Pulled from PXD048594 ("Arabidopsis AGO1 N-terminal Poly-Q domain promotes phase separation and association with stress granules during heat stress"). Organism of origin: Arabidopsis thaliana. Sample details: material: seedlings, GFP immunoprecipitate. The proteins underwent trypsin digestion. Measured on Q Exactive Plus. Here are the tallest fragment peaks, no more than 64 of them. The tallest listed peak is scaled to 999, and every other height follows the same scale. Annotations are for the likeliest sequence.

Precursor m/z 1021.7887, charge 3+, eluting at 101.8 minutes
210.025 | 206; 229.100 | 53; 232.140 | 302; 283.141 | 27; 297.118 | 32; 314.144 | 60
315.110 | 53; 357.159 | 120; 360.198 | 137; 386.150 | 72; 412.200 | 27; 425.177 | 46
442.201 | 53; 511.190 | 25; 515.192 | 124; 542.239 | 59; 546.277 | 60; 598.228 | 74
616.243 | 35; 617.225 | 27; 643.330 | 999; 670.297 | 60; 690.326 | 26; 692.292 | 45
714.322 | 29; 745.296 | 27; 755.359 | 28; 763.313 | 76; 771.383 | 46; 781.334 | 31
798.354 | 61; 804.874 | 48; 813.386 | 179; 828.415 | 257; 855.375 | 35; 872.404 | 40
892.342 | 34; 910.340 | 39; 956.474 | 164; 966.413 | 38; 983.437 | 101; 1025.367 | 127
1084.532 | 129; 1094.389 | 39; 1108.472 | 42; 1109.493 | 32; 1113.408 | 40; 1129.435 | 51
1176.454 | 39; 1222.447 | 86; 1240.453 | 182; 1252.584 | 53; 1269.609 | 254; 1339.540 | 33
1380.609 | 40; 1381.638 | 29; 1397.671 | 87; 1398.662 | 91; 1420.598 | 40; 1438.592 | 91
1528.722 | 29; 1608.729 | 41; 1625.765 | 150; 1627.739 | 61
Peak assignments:
229.100: internal-PM
232.140: y2
283.141: internal-GQP
314.144: internal-QGQ
315.110: internal-PGC[Carbamidomethyl]
357.159: internal-QPM
360.198: y3
386.150: internal-PGC[Carbamidomethyl]A
412.200: internal-QPW
442.201: internal-QGQQ
511.190: internal-TFM[Oxidation]D
515.192: internal-PGC[Carbamidomethyl]AE
542.239: internal-PMQGQ
546.277: y4
616.243: internal-PGC[Carbamidomethyl]AET
643.330: y5
670.297: internal-PMQGQQ
771.383: y6
804.874: y14-NH3^2
813.386: y14^2
828.415: y7
956.474: y8
1084.532: y9
1108.472: b10
1252.584: y11-NH3
1269.609: y11
1397.671: y12
1398.662: y12 M+1
1420.598: b13-H2O
1438.592: b13
1528.722: y13
1608.729: y14-NH3
1625.765: y14
Leading candidate: VVPGC[Carbamidomethyl]AETFM[Oxidation]DSQPMQGQQQGQPWQGR
Certainty: strong
Elemental formula: C128H195N39O43S3
Theoretical neutral mass: 3062.3433 Da
Error: +0.3 ppm
Measured neutral mass: 3062.344 Da